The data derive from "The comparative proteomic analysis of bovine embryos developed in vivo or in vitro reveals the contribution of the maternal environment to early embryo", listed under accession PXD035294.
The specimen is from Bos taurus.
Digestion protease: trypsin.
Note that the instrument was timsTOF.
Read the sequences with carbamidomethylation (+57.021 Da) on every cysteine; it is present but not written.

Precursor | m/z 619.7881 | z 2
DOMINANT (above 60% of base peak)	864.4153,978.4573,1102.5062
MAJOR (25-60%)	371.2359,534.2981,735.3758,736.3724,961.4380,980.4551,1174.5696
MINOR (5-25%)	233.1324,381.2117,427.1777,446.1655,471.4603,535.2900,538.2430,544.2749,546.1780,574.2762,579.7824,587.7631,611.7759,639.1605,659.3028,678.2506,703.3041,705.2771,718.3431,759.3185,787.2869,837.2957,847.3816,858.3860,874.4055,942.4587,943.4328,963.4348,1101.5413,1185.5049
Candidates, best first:
1. M[Oxidation]LNENSYVPR | very high, 99%
Mods: oxidation on M1
Calculated monoisotopic mass: 1237.5761 Da
Error: -11.7 ppm
Share of listed intensity explained: 43%
Bond coverage: 5 of 9
Stretches of unproven order: M1-L2, N5-S6, V8-R10
Assignments:
233.1324	a2
371.2359	y3
534.2981	y4
705.2771	b6
718.3431	y6-NH3
735.3758	y6
847.3816	y7-NH3
864.4153	y7
961.4380	y8-NH3
978.4573	y8